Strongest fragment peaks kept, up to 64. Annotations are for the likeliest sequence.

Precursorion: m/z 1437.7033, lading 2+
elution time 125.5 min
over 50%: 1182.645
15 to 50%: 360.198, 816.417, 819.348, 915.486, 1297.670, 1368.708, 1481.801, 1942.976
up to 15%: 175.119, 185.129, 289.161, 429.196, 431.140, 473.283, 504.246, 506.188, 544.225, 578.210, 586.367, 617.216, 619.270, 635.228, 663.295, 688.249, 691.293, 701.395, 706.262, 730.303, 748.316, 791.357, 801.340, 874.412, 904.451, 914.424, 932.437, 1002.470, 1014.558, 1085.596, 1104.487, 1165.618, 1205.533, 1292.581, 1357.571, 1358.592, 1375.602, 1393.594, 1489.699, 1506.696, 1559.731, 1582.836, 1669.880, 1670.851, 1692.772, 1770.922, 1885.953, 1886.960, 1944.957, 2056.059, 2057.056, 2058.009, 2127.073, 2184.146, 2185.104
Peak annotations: y1 175.119 | b2 185.129 | y2 289.161 | y3 360.198 | b4 429.196 | AEDD internal 431.140 | y4 473.283 | b5 544.225 | y5 586.367 | a6 663.295 | b6 691.293 | y6 701.395 | b7-H2O 730.303 | b7 748.316 | a8 791.357 | b8-H2O 801.340 | y7 816.417 | b8 819.348 | b9-H2O 914.424 | y8 915.486 | b9 932.437 | y9 1014.558 | y10 1085.596 | b11 1104.487 | y11-NH3 1165.618 | y11 1182.645 | b12 1205.533 | y12 1297.670 | y13 1368.708 | b14-H2O 1375.602 | y14 1481.801 | b15 1506.696 | b16-H2O 1559.731 | y15 1582.836 | y16 1669.880 | b17 1692.772 | y17 1770.922 | y18 1885.953 | y18 13C 1886.960 | y19 1942.976 | y20 2056.059 | y20 13C 2057.056 | y21 2127.073
Peptide matches:
#1 IAEDDFGALGDTSTLADPAVVDDLIANR, 99%
Mods: none | Calculated monoisotopic mass: 2873.3931 Da | Explained intensity: 85% | Cleavages seen: 25 of 27 | Neutral mass: 2873.392 Da | Order taken from the database: I1-A2, E3-D4

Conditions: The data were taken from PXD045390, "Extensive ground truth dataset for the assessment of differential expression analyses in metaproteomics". Enzyme: trypsin. Spectra were recorded on Orbitrap Exploris 480 using HCD fragmentation.